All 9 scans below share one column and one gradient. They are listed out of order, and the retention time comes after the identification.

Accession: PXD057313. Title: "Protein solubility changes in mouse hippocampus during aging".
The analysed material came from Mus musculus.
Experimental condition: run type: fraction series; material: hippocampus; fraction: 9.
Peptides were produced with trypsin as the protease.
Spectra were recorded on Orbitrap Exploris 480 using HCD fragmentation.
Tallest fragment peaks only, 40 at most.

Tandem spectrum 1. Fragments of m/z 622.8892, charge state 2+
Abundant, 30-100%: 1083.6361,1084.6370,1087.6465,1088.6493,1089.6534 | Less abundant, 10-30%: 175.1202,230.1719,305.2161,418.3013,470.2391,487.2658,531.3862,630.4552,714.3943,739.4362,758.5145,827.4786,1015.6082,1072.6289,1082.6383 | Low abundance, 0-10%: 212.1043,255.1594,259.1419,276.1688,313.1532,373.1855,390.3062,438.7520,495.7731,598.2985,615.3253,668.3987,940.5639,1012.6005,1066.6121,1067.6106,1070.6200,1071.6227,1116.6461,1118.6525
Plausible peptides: {"(tmtpro)-LIVQPNTR": "secure, 99%"}
Fragment matches:
- b2, 531.3862
- b1, 418.3013
- y1, 175.1202
- b3, 630.4552
- y4-NH3, 470.2391
- b4, 758.5145
- y7, 827.4786
- y4, 487.2658
- y6, 714.3943
- tag ion, 305.2161
- a1, 390.3062
- y3-NH3, 373.1855
- y5, 615.3253
- y5-NH3, 598.2985
- y2, 276.1688
- internal PNT, 313.1532
- y2-NH3, 259.1419
RT: 73.2 min

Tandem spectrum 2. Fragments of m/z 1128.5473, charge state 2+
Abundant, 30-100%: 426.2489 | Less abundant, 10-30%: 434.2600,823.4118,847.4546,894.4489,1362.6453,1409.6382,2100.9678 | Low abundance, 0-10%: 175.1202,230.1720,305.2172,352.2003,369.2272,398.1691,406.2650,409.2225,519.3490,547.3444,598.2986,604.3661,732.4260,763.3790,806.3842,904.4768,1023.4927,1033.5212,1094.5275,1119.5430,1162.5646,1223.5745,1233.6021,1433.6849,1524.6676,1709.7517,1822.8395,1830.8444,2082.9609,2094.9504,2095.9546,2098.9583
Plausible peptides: {"(tmtpro)-ELGQDGEEAEAPGAGDGPPR": "secure, 99%"}
Fragment matches:
- y4, 426.2489
- y15, 1409.6382
- y9, 823.4118
- b1, 434.2600
- b5, 847.4546
- y10, 894.4489
- b10, 1362.6453
- y12, 1094.5275
- b11, 1433.6849
- b2, 547.3444
- b7, 1033.5212
- y19, 1822.8395
- y18, 1709.7517
- y4-NH3, 409.2225
- b8, 1162.5646
- y13, 1223.5745
- a1, 406.2650
- y3-NH3, 352.2003
- b4, 732.4260
- prec-H2O++, 1119.5430
- b9, 1233.6021
- y11, 1023.4927
- y6, 598.2986
- y1, 175.1202
- b3, 604.3661
- b6, 904.4768
- y16, 1524.6676
- y9-NH3, 806.3842
- a2, 519.3490
- tag ion, 305.2172
- y3, 369.2272
- b16, 1830.8444
- internal PGAGD, 398.1691
RT: 79.1 min

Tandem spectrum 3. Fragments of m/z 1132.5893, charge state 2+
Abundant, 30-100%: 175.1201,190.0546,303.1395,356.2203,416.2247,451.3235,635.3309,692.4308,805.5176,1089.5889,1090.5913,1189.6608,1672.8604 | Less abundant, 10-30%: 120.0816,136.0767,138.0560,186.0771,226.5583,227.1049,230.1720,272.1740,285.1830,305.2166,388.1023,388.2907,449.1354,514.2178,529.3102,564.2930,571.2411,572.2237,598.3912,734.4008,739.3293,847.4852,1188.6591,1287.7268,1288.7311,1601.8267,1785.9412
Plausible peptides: {"(ac)-M(ox)LLLADM(ox)DVVNQLVAGGQFR": "probable, 90%"}
Fragment matches:
- b2, 303.1395
- b1, 190.0546
- b3, 416.2247
- y1, 175.1201
- y10 M+1, 1090.5913
- y6, 635.3309
- y10, 1089.5889
- imm(F), 120.0816
- y5, 564.2930
- y7, 734.4008
- b4, 529.3102
- y12 M+1, 1288.7311
- y11, 1188.6591
- internal ADM(ox)D, 449.1354
- y8, 847.4852
- y12, 1287.7268
RT: 92.2 min

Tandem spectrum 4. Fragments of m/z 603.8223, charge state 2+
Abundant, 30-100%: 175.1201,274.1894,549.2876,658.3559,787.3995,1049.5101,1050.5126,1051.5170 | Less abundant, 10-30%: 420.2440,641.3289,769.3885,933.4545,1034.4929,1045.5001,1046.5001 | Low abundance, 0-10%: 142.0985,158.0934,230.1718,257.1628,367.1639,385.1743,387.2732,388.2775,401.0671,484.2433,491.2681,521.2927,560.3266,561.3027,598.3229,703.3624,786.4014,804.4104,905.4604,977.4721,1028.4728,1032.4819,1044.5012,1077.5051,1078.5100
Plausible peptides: {"(tmtpro)-DEPGTEVR": "secure, 99%"}
Fragment matches:
- y6, 658.3559
- y7, 787.3995
- y2, 274.1894
- y1, 175.1201
- b2, 549.2876
- b1, 420.2440
- b6, 933.4545
- y6-NH3, 641.3289
- y7-H2O, 769.3885
- y2-NH3, 257.1628
- b4, 703.3624
- internal EPGT, 385.1743
- b5, 804.4104
- y1-NH3, 158.0934
- b5-H2O, 786.4014
- a2, 521.2927
- internal PGTEV, 484.2433
- a6, 905.4604
- y5, 561.3027
RT: 22.3 min

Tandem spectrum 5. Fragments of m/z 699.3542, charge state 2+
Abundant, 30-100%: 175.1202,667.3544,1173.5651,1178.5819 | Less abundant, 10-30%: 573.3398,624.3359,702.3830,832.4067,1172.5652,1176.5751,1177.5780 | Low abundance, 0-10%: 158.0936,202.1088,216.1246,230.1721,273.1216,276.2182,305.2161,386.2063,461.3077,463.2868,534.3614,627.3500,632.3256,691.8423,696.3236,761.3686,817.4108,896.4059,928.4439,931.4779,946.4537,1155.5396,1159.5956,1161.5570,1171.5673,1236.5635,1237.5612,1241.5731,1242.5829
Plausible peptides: {"(tmtpro)-M(ox)EDEAVLDR": "secure, 99%"}
Fragment matches:
- prec-CH4SO++, 667.3544
- y1, 175.1202
- y6, 702.3830
- y5, 573.3398
- b5-CH4SO, 832.4067
- b3-CH4SO, 632.3256
- b8-CH4SO, 1159.5956
- y7, 817.4108
- y8, 946.4537
- b4-CH4SO, 761.3686
- b6-CH4SO, 931.4779
- b5, 896.4059
- y3-NH3, 386.2063
- y2-NH3, 273.1216
- y1-NH3, 158.0936
- b3, 696.3236
- y8-H2O, 928.4439
- tag ion, 305.2161
RT: 52.9 min

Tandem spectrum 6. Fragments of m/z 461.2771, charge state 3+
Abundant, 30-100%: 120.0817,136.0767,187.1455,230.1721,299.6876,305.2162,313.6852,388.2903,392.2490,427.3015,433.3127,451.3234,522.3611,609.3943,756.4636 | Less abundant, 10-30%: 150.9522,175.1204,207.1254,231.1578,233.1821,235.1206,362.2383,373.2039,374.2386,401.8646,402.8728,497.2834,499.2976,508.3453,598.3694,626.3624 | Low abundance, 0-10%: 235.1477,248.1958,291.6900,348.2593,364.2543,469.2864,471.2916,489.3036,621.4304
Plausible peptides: {"(tmtpro)-SPHFSAK(tmtpro)": "secure, 99%"}
Fragment matches:
- y1-H2O, 433.3127
- b1, 392.2490
- imm(F), 120.0817
- y3, 609.3943
- tag ion, 305.2162
- b3++, 313.6852
- y1, 451.3234
- y2, 522.3611
- y4, 756.4636
- b3, 626.3624
- a3, 598.3694
- b2-H2O, 471.2916
- a1, 364.2543
- b2, 489.3036
RT: 42.6 min

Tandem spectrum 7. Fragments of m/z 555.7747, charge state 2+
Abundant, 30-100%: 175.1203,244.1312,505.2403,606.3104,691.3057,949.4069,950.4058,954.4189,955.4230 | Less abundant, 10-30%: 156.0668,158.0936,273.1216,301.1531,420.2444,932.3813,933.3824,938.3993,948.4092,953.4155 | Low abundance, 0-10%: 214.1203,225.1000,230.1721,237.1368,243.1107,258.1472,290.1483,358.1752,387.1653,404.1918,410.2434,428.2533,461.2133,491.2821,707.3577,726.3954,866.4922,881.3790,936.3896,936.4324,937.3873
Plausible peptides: {"(tmtpro)-DADTNDR": "secure, 99%"}
Fragment matches:
- y1, 175.1203
- y4, 505.2403
- y6, 691.3057
- b3, 606.3104
- b1, 420.2444
- y1-NH3, 158.0936
- y2-NH3, 273.1216
- y3-NH3, 387.1653
- b4, 707.3577
- b2, 491.2821
- y2, 290.1483
- b6, 936.4324
- y3, 404.1918
RT: 10.6 min

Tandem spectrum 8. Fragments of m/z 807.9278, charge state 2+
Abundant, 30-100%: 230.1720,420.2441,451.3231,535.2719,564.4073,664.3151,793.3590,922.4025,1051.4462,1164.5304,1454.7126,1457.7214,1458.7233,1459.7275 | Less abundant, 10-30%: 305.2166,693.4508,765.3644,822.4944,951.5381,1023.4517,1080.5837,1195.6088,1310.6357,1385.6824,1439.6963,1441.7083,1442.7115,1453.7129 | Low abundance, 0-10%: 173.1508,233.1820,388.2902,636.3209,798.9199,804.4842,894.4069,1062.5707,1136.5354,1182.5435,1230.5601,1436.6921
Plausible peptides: {"(tmtpro)-DDEEEELK(tmtpro)": "secure, 99%"}
Fragment matches:
- b6, 1051.4462
- y1, 451.3231
- b2, 535.2719
- b7, 1164.5304
- y2, 564.4073
- b5, 922.4025
- b4, 793.3590
- b3, 664.3151
- b1, 420.2441
- tag ion, 305.2166
- y3, 693.4508
- a6, 1023.4517
- y6, 1080.5837
- y4, 822.4944
- y7, 1195.6088
- y5, 951.5381
- a4, 765.3644
- prec-H2O++, 798.9199
- a5, 894.4069
- a7, 1136.5354
- y4-H2O, 804.4842
- y6-H2O, 1062.5707
- a3, 636.3209
RT: 70.8 min

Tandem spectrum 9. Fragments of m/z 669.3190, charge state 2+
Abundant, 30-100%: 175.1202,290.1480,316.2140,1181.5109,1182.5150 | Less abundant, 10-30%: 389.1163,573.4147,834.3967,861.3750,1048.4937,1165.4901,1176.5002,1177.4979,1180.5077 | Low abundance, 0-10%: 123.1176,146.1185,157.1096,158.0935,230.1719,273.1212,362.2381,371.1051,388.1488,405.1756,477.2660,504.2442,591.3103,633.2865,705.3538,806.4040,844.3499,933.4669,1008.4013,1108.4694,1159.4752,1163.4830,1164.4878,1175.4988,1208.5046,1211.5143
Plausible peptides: {"(tmtpro)-GDNNEVDDR": "secure, 99%"}
Fragment matches:
- y2, 290.1480
- y1, 175.1202
- y7, 861.3750
- b5, 834.3967
- b7, 1048.4937
- b2, 477.2660
- b4, 705.3538
- y7-NH3, 844.3499
- y4, 504.2442
- y1-NH3, 158.0935
- y2-NH3, 273.1212
- b3, 591.3103
- y3, 405.1756
- y3-NH3, 388.1488
- a5, 806.4040
- b1, 362.2381
- y5, 633.2865
- b6, 933.4669
- y1-H2O, 157.1096
RT: 13.5 min